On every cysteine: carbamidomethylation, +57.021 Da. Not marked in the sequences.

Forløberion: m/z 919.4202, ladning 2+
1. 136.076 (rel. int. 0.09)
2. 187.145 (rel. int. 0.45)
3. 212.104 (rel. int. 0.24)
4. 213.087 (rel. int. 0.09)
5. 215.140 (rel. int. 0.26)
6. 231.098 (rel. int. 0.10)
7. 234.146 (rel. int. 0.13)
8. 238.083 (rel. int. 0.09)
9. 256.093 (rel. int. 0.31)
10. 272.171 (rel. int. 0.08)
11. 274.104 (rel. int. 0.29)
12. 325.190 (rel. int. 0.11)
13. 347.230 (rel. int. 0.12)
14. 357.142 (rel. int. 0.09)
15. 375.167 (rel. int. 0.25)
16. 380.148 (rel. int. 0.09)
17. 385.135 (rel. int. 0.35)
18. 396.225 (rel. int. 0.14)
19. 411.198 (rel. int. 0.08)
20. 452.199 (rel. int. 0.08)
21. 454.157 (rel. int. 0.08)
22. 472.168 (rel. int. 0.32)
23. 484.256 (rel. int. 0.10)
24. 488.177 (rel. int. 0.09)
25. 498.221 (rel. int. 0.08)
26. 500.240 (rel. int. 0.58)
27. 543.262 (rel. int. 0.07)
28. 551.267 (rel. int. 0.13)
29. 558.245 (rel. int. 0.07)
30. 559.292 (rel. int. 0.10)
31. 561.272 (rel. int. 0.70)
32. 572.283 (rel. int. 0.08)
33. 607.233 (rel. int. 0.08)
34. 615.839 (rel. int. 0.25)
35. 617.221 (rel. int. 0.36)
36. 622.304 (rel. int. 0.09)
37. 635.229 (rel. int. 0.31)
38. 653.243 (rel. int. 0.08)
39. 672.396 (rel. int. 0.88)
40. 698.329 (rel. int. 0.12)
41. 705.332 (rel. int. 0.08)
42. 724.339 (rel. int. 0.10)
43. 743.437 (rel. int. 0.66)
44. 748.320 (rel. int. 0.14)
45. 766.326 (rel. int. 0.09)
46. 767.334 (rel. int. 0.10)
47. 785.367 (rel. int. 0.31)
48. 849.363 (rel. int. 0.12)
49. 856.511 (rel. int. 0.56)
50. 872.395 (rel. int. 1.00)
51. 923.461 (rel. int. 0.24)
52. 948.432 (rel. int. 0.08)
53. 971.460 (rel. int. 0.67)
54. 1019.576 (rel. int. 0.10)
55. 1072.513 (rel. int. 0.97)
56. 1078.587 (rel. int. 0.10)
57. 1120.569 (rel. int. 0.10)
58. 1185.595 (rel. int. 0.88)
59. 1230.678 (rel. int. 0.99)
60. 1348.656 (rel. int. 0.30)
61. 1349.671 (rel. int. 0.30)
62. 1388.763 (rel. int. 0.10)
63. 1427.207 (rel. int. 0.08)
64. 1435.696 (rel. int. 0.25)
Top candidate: DGTESYLTVSSHPNSLM
Match confidence: 99%
Formula: C77H120N20O30S
Theoretical neutral mass: 1836.8200 Da
Error: +3.2 ppm
Share of listed intensity explained: 54%
Bond coverage: 10 of 16
Neutral mass: 1836.826 Da
Order taken from the database: D1-T3, P13-M17
Assignments: 136.08 Y immonium, 187.15 internal-LT-CO, 212.10 internal-PN, 213.09 internal-TE-H2O, 215.14 internal-LT, 231.10 internal-TE, 256.09 b3-H2O, 274.10 b3, 380.15 internal-ESY, 385.14 b4-H2O, 411.20 internal-VSSH, 472.17 b5-H2O, 543.26 y5-H2O, 561.27 y5, 635.23 b6-H2O, 653.24 b6, 698.33 y6, 748.32 b7-H2O, 766.33 b7, 785.37 y7, 849.36 b8-H2O, 872.40 y8, 948.43 b9-H2O, 971.46 y9, 1072.51 y10, 1185.60 y11, 1348.66 y12, 1435.70 y13

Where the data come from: The sample originates from Homo sapiens. The experiment used HCD for fragmentation.